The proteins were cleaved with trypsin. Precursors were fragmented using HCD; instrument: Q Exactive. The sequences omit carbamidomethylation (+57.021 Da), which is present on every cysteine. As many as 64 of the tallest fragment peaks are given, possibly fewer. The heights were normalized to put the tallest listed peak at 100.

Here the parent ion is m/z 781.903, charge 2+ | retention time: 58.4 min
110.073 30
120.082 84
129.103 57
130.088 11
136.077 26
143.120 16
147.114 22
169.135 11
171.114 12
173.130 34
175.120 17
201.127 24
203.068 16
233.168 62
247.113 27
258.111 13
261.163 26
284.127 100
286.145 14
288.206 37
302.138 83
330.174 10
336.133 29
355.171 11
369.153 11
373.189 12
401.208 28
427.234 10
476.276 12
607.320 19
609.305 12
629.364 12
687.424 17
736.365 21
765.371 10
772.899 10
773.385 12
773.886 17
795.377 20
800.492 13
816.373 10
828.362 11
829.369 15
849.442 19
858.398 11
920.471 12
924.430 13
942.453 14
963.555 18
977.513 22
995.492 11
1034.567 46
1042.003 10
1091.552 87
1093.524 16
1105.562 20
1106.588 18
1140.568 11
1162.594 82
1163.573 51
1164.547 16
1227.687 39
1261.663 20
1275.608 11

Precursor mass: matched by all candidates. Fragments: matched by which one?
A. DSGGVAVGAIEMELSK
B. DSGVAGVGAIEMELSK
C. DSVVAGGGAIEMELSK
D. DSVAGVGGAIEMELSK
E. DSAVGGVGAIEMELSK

C (DSVVAGGGAIEMELSK). Counting the matched b and y ions gives 8 for A, 8 for B, 12 for C, 10 for D and 8 for E.

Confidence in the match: 99%
Labelled peaks:
| m/z | ion |
|---|---|
| 129.103 | y1-H2O |
| 130.088 | y1-NH3 |
| 147.114 | y1 |
| 203.068 | b2 |
| 284.127 | b3-H2O |
| 302.138 | b3 |
| 401.208 | b4 |
| 476.276 | y4 |
| 607.320 | y5 |
| 736.365 | y6 |
| 772.899 | parent-H2O^2 |
| 773.385 | parent-NH3^2 |
| 773.886 | parent-NH3^2 M+1 |
| 849.442 | y7 |
| 977.513 | y9 |
| 1091.552 | y11 |
| 1162.594 | y12 |
| 1261.663 | y13 |